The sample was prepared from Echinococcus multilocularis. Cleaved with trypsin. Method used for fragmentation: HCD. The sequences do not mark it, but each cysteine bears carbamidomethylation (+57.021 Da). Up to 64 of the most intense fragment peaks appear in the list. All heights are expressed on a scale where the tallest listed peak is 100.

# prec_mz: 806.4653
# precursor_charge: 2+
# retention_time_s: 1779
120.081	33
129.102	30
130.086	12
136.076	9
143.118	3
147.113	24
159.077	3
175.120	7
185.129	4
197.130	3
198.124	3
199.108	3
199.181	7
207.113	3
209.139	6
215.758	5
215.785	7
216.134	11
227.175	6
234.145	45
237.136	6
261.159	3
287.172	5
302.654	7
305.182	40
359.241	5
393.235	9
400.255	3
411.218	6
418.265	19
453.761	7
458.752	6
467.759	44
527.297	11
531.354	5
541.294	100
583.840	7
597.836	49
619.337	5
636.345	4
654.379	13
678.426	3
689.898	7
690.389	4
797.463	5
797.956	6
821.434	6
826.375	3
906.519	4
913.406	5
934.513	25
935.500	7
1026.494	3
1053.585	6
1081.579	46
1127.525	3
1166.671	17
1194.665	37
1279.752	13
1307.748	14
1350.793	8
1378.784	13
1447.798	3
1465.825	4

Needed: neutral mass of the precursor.
1610.916 Da [(m/z − 1.00728) × 2].

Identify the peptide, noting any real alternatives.
HVRPETTLFIIASK
Posterior probability: 99%
Alternatives: nothing close

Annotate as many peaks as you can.
b9 2+ at 541.29; b10 2+ at 597.84; b9 at 1081.58; y2 at 234.15; b8 2+ at 467.76; y3 at 305.18; b10 at 1194.67; imm(F) at 120.08; y1-H2O at 129.10; b8 at 934.51; y1 at 147.11; y4 at 418.27; a10 at 1166.67; b11 at 1307.75; b11 2+ at 654.38; a11 at 1279.75; b12 at 1378.78; y1-NH3 at 130.09; y2-H2O at 216.13; b3 at 393.24; a12 at 1350.79; int II-CO at 199.18; b12 2+ at 689.90; b8-H2O 2+ at 458.75; b2 at 237.14; a9 at 1053.59; a2 at 209.14; b7 at 821.43; b7 2+ at 411.22; int II at 227.18; prec-NH3 2+ at 797.96; y5 at 531.35; b5 at 619.34; y3-H2O at 287.17; prec-H2O 2+ at 797.46; int IA at 185.13; a8 at 906.52; b13 at 1465.83; int AS at 159.08; b13-H2O at 1447.80; y4-H2O at 400.26; int LF at 261.16; y6 at 678.43